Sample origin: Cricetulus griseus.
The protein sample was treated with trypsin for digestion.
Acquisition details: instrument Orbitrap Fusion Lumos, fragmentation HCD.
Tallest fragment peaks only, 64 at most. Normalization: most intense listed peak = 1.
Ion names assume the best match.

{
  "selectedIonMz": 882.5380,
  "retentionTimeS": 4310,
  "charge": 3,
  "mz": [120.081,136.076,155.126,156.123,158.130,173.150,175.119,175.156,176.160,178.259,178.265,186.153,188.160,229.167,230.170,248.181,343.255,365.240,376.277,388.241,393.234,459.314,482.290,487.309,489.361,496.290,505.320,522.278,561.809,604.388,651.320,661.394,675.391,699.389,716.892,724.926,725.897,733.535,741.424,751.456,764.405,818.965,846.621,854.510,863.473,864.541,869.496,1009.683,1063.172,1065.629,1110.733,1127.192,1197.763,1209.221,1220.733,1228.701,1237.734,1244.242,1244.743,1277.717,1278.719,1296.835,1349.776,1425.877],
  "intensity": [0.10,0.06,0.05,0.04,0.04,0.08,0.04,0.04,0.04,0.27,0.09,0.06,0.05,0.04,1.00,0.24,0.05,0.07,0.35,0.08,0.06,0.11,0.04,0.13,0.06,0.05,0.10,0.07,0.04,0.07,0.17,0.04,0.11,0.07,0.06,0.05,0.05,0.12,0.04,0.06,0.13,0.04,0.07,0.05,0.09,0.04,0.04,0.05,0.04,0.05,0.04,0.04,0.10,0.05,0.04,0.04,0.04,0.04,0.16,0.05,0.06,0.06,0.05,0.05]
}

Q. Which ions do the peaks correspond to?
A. 230.170 intact tag; 376.277 y1; 651.320 b3; 764.405 b4; 733.535 y2; 675.391 b7^2; 1197.763 y6; 863.473 b5; 522.278 b2; 846.621 y3; 365.240 a1; 136.076 imm. Y; 393.234 b1; 1296.835 y7; 1425.877 y8; 1009.683 y4; 724.926 b8^2; 1349.776 b7; 1110.733 y5; 1127.192 y13^2; 1220.733 b6; 818.965 b10^2

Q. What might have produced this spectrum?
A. [TMT6plex]-YEEIVK[TMT6plex]EVSTYIK[TMT6plex]K[TMT6plex]
Reliability: confident

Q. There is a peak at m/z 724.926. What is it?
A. The peak at m/z 724.926 belongs to b8^2, i.e. the first 8 residues (YEEIVKEV), charge 2+.

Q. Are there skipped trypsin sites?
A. 2, C-terminal to K6 and K13.

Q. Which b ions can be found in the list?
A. b1, b2, b3, b4, b5, b6, b7, b8 and b10.

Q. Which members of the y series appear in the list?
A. y1, y2, y3, y4, y5, y6, y7, y8 and y13.